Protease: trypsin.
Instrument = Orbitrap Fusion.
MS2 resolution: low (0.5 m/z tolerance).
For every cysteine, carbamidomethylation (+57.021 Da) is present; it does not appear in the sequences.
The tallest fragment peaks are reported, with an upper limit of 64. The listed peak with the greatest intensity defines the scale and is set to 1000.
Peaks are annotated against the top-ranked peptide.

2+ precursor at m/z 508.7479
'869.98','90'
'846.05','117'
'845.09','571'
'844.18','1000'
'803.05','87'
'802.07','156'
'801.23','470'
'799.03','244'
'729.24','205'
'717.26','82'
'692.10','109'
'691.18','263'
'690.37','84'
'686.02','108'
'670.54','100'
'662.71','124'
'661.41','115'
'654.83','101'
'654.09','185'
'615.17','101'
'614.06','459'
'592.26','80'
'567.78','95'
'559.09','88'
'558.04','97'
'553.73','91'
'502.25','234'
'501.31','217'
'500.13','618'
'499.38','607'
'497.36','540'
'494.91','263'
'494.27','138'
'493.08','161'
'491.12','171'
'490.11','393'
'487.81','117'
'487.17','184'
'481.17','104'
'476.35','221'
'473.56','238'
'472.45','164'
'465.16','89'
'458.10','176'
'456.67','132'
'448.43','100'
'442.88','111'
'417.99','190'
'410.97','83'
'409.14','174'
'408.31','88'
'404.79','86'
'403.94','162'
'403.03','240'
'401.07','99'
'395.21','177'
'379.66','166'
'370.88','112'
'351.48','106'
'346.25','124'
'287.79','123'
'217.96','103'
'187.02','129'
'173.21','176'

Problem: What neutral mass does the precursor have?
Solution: 1015.481 Da, calculated as (m/z − 1.00728) × 2.

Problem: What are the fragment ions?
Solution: 844.18 (y8+) | 499.38 (prec-H2O++) | 845.09 (y8+ M+1) | 614.06 (y6+) | 403.03 (b4+) | 729.24 (y7+) | 217.96 (y2+) | 615.17 (y6+ M+1)

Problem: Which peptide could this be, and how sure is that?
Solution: TADDPIGEAK (confident)